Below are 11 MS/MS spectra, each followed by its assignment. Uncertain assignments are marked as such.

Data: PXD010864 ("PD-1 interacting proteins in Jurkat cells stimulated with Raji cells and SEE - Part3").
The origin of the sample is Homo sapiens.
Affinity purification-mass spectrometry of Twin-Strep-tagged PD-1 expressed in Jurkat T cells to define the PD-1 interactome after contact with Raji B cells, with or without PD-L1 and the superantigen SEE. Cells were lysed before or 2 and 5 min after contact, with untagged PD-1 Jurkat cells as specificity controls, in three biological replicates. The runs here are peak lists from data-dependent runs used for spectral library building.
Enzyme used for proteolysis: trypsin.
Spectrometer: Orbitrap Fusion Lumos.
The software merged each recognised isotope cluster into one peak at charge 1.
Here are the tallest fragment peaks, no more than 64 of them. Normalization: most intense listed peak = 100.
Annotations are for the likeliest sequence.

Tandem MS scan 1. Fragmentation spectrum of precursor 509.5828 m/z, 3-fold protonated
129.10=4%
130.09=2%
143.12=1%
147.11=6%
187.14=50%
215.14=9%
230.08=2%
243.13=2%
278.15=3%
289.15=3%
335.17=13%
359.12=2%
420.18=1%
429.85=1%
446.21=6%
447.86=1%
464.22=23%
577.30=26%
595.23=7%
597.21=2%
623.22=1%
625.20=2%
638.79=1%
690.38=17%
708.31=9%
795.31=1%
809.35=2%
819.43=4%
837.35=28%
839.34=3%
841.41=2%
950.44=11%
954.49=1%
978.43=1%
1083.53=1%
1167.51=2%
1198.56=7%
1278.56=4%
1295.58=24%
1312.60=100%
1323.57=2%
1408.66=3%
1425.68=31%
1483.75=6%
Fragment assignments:
* 147.11 = y(1) +K
* 278.15 = y(2) +M
* 335.17 = y(3) +G
* 464.22 = y(4) +E
* 577.30 = y(5) +I
* 289.15 = y(5) 2+
* 690.38 = y(6) +I
* 819.43 = y(7) +E
* 1083.53 = y(9) +E(+21.98)L
* 1198.56 = y(10) +D
* 1312.60 = y(11) +N
* 1425.68 = y(12) +L
* 215.14 = b(2) +TL
* 595.23 = b(5) +NDE(+21.98)
* 837.35 = b(7) +LE
* 950.44 = b(8) +I
* 129.10 = y(1)-H2O
* 130.09 = y(1)-NH3
* 446.21 = y(4)-H2O
* 1295.58 = y(11)-NH3
* 1408.66 = y(12)-NH3
* 187.14 = a(2)
* 230.08 = int. ND
* 243.13 = int. LE
Peptide call: TLNDELEIIEGMK with a sodium ion in place of a proton (+21.982 Da) (unlocalised)
Chance of being right: 0.90
Protein: 60 kDa heat shock protein, mitochondrial (HSPD1, P10809)
Precursor neutral mass: 1525.727 Da

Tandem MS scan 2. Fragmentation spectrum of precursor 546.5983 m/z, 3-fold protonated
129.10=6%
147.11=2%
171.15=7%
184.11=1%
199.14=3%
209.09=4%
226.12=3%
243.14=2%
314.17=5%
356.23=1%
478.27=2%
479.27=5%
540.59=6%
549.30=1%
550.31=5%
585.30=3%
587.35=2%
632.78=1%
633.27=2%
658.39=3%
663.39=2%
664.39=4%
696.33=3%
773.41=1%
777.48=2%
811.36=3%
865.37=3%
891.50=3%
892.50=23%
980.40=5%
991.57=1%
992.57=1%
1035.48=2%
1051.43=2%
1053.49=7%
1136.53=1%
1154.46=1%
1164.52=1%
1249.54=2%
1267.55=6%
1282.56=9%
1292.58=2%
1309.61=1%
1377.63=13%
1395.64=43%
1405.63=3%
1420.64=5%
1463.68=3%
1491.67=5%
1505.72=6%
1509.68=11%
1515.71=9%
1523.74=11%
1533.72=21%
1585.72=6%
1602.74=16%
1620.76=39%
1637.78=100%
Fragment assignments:
* 147.11 = y(1) +K
* 587.35 = y(5)
* 658.39 = y(6) +A
* 773.41 = y(7) +D
* 1053.49 = y(9) +LE(+37.95)
* 1282.56 = y(11) +ND
* 1395.64 = y(12) +L
* 1523.74 = y(13) +K
* 243.14 = b(2) +NK
* 356.23 = b(3) +L
* 585.30 = b(5) +ND
* 865.37 = b(7) +LE(+37.95)
* 980.40 = b(8) +D
* 1051.43 = b(9) +A
* 1164.52 = b(10) +L
* 1292.58 = b(11) +Q
* 1420.64 = b(12) +Q
* 1491.67 = b(13) +A
* 129.10 = y(1)-H2O
* 1035.48 = y(9)-H2O
* 632.78 = y(11)-H2O 2+
* 633.27 = y(11)-NH3 2+
* 1377.63 = y(12)-H2O
* 1505.72 = y(13)-H2O
* 226.12 = b(2)-NH3
* 1136.53 = a(10)
* 1463.68 = a(13)
* 540.59 = precursor-H2O 3+
* 1637.78 = precursor
Peptide call: NKLNDLEDALQQAK with a calcium ion in place of two protons (+37.947 Da); the site is not settled
Chance of being right: 0.90
Protein: Keratin, type II cytoskeletal 1 (KRT1, P04264)
Precursor neutral mass: 1636.773 Da

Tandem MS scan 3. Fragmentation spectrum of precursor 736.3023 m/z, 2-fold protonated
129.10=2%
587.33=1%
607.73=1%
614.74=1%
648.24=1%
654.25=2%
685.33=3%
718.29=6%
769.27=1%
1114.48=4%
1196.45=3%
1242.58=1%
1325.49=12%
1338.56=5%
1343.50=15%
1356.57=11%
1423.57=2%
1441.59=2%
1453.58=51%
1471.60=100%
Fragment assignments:
* 1356.57 = y(11)
* 685.33 = b(6)
* 1196.45 = b(10)
* 1325.49 = b(11) +E
* 129.10 = y(1)-H2O
* 769.27 = y(6)-H2O
* 1338.56 = y(11)-H2O
* 654.25 = b(11)-H2O 2+
* 1471.60 = precursor
Peptide call: DLQGRDEQSEEK with a calcium ion in place of two protons (+37.947 Da); the site is not settled
Chance of being right: 0.40
Precursor neutral mass: 1470.590 Da

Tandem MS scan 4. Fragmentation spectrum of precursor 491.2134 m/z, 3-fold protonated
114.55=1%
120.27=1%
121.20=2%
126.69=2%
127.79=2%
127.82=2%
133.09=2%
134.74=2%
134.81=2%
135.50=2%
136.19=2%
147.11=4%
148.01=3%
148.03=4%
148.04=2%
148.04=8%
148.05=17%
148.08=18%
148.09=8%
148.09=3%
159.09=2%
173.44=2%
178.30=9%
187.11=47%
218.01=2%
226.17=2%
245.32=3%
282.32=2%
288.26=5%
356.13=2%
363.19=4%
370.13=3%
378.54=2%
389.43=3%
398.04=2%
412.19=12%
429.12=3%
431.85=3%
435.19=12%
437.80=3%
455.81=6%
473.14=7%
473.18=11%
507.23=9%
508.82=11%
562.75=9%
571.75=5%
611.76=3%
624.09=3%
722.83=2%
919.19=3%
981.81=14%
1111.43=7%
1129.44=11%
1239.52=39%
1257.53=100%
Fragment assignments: nothing assigned
Peptide call: no peptide assigned
Precursor neutral mass: 1470.618 Da

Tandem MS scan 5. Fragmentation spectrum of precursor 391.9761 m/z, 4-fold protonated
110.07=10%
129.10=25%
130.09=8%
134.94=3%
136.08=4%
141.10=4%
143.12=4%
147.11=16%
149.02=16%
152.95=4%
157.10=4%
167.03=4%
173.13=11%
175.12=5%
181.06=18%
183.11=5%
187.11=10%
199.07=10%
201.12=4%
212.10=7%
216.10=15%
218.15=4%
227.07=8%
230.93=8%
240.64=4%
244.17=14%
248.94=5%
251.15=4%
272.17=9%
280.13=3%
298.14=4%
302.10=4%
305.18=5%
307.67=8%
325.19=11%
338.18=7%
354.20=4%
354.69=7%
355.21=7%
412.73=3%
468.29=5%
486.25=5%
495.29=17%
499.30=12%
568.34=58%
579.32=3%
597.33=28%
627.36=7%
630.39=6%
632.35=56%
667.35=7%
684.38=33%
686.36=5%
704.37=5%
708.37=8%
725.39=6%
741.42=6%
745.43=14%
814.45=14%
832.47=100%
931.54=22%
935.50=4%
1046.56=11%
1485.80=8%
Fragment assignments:
* 147.11 = y(1) +K
* 218.15 = y(2) +A
* 355.21 = y(3) +H
* 468.29 = y(4) +L
* 597.33 = y(5) +E
* 725.39 = y(6) +Q
* 412.73 = y(7) 2+ +V
* 741.42 = b(6)
* 129.10 = y(1)-H2O
* 130.09 = y(1)-NH3
* 201.12 = y(2)-NH3
* 338.18 = y(3)-NH3
* 579.32 = y(5)-H2O
* 708.37 = y(6)-NH3
* 354.20 = y(6)-H2O 2+
* 354.69 = y(6)-NH3 2+
* 935.50 = y(8)-NH3
* 110.07 = immonium H
Peptide call: KK(+57.02)LDAQVQELHAK
Chance of being right: 0.40
Alternatives: KKLD(+57.02)AQVQELHAK (confidence 0.15); (+57.02)-KKLDAQVQELHAK (confidence 0.10); K(+57.02)KLDAQVQELHAK (confidence 0.05)
Same sequence; the site is what is uncertain.
Precursor neutral mass: 1563.875 Da

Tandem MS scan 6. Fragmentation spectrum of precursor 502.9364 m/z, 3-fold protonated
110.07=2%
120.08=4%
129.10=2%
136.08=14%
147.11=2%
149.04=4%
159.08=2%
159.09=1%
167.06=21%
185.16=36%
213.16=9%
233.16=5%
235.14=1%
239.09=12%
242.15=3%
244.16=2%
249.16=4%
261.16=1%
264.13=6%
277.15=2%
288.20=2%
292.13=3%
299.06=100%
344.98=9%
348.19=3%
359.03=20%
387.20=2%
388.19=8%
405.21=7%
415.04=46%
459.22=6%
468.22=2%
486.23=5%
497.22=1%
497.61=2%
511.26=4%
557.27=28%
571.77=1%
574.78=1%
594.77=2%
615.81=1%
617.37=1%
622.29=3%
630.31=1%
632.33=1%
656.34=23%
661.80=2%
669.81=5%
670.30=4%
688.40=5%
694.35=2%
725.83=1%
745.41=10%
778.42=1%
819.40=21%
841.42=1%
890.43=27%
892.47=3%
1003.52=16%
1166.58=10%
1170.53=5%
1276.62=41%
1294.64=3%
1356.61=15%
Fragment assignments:
* 147.11 = y(1) +K
* 486.23 = y(4) +S(+27.99)SH
* 557.27 = y(5) +A
* 656.34 = y(6) +V
* 819.40 = y(7) +Y
* 890.43 = y(8) +A
* 1003.52 = y(9) +L
* 1166.58 = y(10) +Y
* 1294.64 = y(11) +Q
* 213.16 = b(2) +VI
* 617.37 = b(5) +QYL
* 688.40 = b(6) +A
* 129.10 = y(1)-H2O
* 468.22 = y(4)-H2O
* 1276.62 = y(11)-H2O
* 185.16 = a(2)
* 242.15 = int. IQ
* 249.16 = int. YL-CO
* 264.13 = int. QY-CO
* 277.15 = int. YL
* 292.13 = int. QY
* 348.19 = int. YLA
* 405.21 = int. IQY
* 110.07 = immonium H
* 136.08 = immonium Y
Peptide call: VIQYLAYVAS(+27.99)SHK
Chance of being right: 0.45
Alternatives: VIQYLAYVASS(+27.99)HK (confidence 0.45)
Same sequence; the site is what is uncertain.
Protein: Myosin-9 (MYH9, P35579)
Precursor neutral mass: 1505.787 Da

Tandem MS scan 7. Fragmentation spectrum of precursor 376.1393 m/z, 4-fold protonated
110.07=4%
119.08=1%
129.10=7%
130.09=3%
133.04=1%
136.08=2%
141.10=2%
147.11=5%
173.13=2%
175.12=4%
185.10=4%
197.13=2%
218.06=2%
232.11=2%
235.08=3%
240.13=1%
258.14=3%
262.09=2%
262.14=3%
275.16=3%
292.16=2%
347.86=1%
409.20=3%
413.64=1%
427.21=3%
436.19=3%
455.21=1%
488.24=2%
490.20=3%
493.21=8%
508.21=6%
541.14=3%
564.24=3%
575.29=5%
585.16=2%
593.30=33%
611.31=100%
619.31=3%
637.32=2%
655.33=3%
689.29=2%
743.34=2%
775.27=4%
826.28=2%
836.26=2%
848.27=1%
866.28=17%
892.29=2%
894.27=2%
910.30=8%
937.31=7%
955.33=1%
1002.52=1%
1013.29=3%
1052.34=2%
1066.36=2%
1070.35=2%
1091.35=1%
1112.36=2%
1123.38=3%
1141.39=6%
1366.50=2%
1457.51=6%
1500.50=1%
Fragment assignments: nothing assigned
Peptide call: no peptide assigned
Precursor neutral mass: 1500.528 Da

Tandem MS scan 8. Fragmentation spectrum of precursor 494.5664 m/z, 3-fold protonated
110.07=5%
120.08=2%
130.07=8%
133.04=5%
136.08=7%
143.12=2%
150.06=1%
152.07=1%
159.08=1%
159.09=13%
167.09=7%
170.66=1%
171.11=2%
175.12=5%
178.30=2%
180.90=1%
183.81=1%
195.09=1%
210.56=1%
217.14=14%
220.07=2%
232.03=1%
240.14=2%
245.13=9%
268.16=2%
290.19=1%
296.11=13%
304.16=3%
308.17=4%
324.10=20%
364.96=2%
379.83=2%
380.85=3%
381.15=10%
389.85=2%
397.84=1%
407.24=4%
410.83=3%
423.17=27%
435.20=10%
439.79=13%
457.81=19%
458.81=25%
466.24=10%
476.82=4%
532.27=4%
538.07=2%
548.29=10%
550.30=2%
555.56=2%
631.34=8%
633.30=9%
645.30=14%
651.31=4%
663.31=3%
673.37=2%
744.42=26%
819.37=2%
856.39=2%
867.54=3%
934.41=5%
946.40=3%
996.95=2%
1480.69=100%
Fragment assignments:
* 175.12 = y(1) +R
* 304.16 = y(2) +E
* 435.20 = y(3) +M
* 548.29 = y(4) +L
* 645.30 = y(5) +D(-18.01)
* 946.40 = y(7) +DW
* 195.09 = b(2) +HG
* 308.17 = b(3) +I
* 407.24 = b(4) +V
* 651.31 = b(6) +ED
* 934.41 = b(8) +WD(-18.01)
* 633.30 = b(6)-H2O
* 167.09 = a(2)
* 110.07 = immonium H
* 159.09 = immonium W
Peptide call: HGIVEDWD(-18.01)LMER
Chance of being right: 0.85
Calculated mass: 1480.6769 Da
Error: +0.3 ppm
Protein: Actin-related protein 3 (ACTR3, P61158)
Precursor neutral mass: 1480.677 Da

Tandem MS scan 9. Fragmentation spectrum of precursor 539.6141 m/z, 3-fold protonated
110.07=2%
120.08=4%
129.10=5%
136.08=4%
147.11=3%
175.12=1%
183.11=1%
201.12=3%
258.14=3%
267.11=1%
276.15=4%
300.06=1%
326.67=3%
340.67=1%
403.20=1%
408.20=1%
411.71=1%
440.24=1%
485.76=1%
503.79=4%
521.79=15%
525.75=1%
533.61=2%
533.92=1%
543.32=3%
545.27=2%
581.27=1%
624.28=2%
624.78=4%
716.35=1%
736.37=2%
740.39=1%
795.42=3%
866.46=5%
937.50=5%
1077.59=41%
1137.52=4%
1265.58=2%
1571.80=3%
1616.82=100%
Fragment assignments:
* 147.11 = y(1) +K
* 276.15 = y(2) +E
* 795.42 = y(6)
* 866.46 = y(7) +A
* 937.50 = y(8) +A
* 740.39 = y(12) 2+
* 267.11 = b(2) +HE
* 581.27 = b(4) +EK(+57.02)
* 340.67 = b(5) 2+ +V
* 411.71 = b(7) 2+ +AA
* 129.10 = y(1)-H2O
* 258.14 = y(2)-H2O
* 403.20 = b(7)-NH3 2+
* 533.61 = precursor-H2O 3+
* 1616.82 = precursor
* 110.07 = immonium H
* 136.08 = immonium Y
Peptide call: HEEK(+57.02)VAAYDKLEK
Chance of being right: 0.40
Alternatives: HEE(+57.02)KVAAYDKLEK (confidence 0.30)
Same sequence; the site is what is uncertain.
Precursor neutral mass: 1615.820 Da

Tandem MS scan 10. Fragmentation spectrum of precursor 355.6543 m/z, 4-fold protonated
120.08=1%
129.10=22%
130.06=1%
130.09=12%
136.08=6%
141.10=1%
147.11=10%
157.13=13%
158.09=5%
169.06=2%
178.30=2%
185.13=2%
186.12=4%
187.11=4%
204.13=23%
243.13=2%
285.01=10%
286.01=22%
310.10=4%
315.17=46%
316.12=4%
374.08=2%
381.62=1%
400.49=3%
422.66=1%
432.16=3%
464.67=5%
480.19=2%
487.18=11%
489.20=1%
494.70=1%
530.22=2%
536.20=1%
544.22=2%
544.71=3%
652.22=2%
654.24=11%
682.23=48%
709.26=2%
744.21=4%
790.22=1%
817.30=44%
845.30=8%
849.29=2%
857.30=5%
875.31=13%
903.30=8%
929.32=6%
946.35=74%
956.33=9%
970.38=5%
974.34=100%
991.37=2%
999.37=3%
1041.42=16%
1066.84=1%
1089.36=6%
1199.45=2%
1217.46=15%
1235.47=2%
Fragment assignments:
* 147.11 = y(1) +K
* 204.13 = y(2) +G
* 1235.47 = y(10)
* 185.13 = b(2) +AL
* 682.23 = b(6)
* 845.30 = b(7) +Y
* 974.34 = b(8) +E
* 129.10 = y(1)-H2O
* 130.09 = y(1)-NH3
* 186.12 = y(2)-H2O
* 187.11 = y(2)-NH3
* 315.17 = y(3)-H2O
* 158.09 = y(3)-H2O 2+
* 544.71 = y(9)-H2O 2+
* 1217.46 = y(10)-H2O
* 956.33 = b(8)-H2O
* 1199.45 = b(10)-NH3
* 157.13 = a(2)
* 654.24 = a(6)
* 817.30 = a(7)
* 946.35 = a(8)
* 243.13 = int. LE
* 136.08 = immonium Y
Peptide call: ALEESNYELEGK with a calcium ion in place of two protons (+37.947 Da) (unlocalised)
Chance of being right: 0.90
Protein: Keratin, type I cytoskeletal 10 (KRT10, P13645)
Precursor neutral mass: 1418.588 Da

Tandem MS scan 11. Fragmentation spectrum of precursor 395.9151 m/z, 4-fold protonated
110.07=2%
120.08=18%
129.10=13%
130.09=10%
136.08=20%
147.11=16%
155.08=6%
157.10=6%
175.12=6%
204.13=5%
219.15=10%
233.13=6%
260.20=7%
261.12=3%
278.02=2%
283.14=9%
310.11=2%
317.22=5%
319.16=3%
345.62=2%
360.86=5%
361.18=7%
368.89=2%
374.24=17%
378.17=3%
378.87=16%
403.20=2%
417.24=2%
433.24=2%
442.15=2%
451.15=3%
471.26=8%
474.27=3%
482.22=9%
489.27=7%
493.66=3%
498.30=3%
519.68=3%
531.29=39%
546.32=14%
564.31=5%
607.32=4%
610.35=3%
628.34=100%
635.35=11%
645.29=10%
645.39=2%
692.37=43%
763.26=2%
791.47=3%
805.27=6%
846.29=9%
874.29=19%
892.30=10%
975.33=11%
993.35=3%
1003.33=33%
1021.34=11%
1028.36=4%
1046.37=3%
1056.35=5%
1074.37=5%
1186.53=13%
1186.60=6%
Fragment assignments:
* 147.11 = y(1) +K
* 260.20 = y(2) +L
* 317.22 = y(3) +G
* 374.24 = y(4) +G
* 489.27 = y(5) +D
* 763.26 = b(7)
* 892.30 = b(8) +E
* 1021.34 = b(9) +E
* 129.10 = y(1)-H2O
* 130.09 = y(1)-NH3
* 471.26 = y(5)-H2O
* 874.29 = b(8)-H2O
* 1003.33 = b(9)-H2O
* 1074.37 = b(10)-H2O
* 993.35 = a(9)
Peptide call: EASDPQPEEADGGLK and a calcium ion in place of two protons (+37.947 Da), position not fixed by the fragments
Chance of being right: 0.90
Protein: F-actin-capping protein subunit alpha-1 (CAPZA1, P52907)
Precursor neutral mass: 1579.631 Da